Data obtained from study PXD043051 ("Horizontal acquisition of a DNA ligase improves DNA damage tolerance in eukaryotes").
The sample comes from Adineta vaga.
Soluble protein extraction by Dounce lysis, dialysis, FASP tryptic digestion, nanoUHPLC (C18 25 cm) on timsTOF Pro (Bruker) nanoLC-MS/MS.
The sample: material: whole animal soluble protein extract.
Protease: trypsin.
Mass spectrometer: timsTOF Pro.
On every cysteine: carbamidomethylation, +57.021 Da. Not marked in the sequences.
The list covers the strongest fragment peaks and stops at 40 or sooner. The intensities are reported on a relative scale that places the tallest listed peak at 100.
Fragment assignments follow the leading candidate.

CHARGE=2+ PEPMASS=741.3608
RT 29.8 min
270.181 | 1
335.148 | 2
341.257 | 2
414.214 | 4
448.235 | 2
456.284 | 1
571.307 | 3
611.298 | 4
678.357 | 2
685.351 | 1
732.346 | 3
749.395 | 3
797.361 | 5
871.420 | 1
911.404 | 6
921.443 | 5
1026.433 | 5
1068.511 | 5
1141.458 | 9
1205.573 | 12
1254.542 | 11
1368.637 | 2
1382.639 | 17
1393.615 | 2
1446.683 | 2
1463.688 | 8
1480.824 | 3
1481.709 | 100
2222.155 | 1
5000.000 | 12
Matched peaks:
335.148: y2
448.235: y3
611.298: y4
797.361: y6
911.404: y7
1026.433: y8
1141.458: y9
1254.542: y10
1382.639: y11
341.257: b3
456.284: b4
571.307: b5
685.351: b6
871.420: b8
732.346: precursor-18(2+)
1481.709: precursor
Matches:
* VKIDDNGEYICR (tentative)
* VKLDDNGEYICR (tentative)
Further peaks fit a co-eluting peptide: LYHFGDAPDYKR/2 at m/z 741.36, with b3 414.214, y5 678.357, y6 749.395, y8 921.443, y9 1068.511, y10 1205.573, y11 1368.637